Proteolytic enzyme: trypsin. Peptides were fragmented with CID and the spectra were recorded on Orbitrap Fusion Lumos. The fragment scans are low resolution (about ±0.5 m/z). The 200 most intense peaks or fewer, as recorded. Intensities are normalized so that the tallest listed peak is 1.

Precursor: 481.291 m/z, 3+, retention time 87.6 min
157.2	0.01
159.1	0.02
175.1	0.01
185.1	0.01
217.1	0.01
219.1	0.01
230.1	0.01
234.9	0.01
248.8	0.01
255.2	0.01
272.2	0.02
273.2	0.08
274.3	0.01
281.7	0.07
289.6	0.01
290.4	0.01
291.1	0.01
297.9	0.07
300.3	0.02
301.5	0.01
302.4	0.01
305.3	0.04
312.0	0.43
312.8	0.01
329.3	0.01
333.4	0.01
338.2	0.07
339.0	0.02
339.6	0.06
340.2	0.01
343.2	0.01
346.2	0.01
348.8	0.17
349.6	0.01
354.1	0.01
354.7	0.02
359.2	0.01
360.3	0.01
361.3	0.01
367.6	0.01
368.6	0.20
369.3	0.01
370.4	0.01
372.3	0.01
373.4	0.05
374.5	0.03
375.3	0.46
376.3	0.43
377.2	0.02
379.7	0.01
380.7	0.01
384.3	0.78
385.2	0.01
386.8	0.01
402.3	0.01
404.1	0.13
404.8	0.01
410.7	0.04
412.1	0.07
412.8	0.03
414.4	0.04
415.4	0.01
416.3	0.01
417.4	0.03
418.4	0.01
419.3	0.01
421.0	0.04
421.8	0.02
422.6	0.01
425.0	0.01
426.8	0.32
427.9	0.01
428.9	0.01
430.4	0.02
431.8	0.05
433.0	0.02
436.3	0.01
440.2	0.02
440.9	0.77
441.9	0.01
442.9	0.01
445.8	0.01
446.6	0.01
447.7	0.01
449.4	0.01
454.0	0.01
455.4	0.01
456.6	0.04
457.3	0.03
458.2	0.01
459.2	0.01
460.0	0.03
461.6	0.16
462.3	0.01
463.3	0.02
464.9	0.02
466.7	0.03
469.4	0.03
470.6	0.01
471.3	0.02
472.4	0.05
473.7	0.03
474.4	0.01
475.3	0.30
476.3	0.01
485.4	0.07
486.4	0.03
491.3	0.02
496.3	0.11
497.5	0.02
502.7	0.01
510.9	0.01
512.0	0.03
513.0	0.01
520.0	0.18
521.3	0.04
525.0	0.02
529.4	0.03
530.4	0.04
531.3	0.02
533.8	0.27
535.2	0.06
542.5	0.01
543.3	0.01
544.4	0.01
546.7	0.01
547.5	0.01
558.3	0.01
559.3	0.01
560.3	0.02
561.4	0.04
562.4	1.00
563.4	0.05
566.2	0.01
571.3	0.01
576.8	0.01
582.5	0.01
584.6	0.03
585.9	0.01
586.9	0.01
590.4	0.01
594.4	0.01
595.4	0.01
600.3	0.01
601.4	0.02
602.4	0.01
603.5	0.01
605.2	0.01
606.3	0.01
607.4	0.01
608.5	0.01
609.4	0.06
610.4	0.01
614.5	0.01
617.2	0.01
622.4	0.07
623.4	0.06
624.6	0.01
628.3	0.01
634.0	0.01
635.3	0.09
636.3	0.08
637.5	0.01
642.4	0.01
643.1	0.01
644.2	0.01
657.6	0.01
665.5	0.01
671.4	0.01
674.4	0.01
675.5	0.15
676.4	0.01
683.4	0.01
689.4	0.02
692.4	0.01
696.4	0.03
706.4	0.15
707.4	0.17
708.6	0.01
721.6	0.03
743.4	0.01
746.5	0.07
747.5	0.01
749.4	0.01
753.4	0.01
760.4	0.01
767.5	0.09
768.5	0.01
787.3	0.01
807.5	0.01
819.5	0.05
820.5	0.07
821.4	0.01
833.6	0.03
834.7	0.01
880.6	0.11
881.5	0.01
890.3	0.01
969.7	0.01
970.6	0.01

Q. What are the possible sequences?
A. (tmt)-EHLSALWK(tmt)
Assignment confidence: high

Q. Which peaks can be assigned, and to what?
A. W immonium 159.1, b4^2 348.8, b5-H2O^2 375.3, y1 376.3, y1 M+1 377.2, b5^2 384.3, y5^2 417.4, b6^2 440.9, precursor-H2O^3 475.3, b2 496.3, b2 M+1 497.5, y2 562.4, y2 M+1 563.4, b3 609.4, b3 M+1 610.4, y3 675.5, y3 M+1 676.4, b4 696.4, y4 746.5, y4 M+1 747.5, b5 767.5, b5 M+1 768.5, y5 833.6, y5 M+1 834.7, b6 880.6, b6 M+1 881.5

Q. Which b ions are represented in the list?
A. b2, b3, b4, b5 and b6.

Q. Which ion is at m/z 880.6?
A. The ion observed at m/z 880.6 is b6. It represents the first 6 residues (EHLSAL), charge 1+.

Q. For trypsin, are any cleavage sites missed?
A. No missed sites.